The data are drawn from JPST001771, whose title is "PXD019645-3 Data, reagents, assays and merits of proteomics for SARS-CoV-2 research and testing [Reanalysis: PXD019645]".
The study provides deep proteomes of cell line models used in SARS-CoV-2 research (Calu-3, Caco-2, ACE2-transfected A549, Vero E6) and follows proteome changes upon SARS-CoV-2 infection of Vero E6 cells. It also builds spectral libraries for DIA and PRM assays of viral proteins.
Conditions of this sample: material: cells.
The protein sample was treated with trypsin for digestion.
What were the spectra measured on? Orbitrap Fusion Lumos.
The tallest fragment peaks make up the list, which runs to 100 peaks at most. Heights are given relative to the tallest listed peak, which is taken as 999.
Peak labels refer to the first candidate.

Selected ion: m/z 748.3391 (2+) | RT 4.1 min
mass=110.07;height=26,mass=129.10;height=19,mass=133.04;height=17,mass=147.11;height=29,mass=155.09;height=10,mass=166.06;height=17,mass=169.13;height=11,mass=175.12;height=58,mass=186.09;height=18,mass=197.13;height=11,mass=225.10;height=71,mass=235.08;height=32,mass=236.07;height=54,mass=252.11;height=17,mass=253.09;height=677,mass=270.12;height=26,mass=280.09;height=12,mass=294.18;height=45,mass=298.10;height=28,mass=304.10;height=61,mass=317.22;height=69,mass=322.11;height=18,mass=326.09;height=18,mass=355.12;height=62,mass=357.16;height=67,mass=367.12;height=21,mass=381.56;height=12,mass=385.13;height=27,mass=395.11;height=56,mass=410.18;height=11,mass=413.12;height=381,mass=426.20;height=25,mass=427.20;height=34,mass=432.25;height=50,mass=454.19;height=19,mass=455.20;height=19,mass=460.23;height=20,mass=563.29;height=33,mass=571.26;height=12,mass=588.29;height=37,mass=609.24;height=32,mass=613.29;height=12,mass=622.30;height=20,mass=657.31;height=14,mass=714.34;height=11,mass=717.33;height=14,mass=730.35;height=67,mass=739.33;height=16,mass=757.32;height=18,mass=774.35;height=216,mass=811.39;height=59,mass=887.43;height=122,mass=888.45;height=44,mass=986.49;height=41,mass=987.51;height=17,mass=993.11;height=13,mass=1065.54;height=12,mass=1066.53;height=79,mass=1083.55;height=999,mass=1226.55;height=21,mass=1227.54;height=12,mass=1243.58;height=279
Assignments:
y10 1083.55
b2 253.09
b3 413.12
y11 1243.58
y7 774.35
y8 887.43
y10-NH3 1066.53
a2 225.10
internal-C[+57.0215]PV 357.16
y1 175.12
b3-H2O 395.11
y5 588.29
b2-H2O 235.08
b5 609.24
internal-HC[+57.0215] 298.10
a3 385.13
immonium H 110.07
y11-NH3 1226.55
y4 460.23
y11 2+ 622.30
y7-NH3 757.32
immonium C(cam) 133.04
prec-H2O 2+ 739.33
y6 717.33
y10-H2O 1065.54
y11-H2O 2+ 613.29
y5-NH3 571.26
internal-PV-CO 169.13
internal-PV 197.13
Sequence: DHC[+57.0215]PVLGEQNGNR (99%)
Calculated monoisotopic mass: 1494.6634 Da; Error: +0.2 ppm; Matched intensity: 77%; Backbone bonds with an ion: 8 of 12; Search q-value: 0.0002